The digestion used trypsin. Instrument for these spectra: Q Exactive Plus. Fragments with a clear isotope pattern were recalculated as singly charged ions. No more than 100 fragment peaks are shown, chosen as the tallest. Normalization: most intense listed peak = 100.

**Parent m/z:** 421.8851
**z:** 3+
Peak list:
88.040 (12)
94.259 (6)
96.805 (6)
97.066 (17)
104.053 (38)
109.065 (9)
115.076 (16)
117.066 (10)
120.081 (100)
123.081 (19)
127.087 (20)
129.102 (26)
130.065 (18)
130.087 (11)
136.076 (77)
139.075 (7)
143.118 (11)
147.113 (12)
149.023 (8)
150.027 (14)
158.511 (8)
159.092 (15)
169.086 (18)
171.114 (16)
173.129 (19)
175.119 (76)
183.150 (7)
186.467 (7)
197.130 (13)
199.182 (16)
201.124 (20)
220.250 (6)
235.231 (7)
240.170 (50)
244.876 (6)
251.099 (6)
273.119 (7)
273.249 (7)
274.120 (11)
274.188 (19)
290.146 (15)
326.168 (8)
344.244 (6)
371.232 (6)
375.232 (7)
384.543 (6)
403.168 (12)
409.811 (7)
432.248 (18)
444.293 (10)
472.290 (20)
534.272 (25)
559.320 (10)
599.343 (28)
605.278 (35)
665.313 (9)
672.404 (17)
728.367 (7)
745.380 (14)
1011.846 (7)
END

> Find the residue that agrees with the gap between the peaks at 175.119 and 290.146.
A gap of 115.027 fits aspartate (D), residue mass 115.027.

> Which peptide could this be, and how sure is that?
KELIDMLMDR (0.99)

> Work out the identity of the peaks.
175.119 → y1
290.146 → y2
534.272 → y4
665.313 → y5
371.232 → b3
599.343 → b5
273.119 → y2-NH3
88.040 → immonium D
104.053 → immonium M

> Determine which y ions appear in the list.
y1, y2, y4 and y5.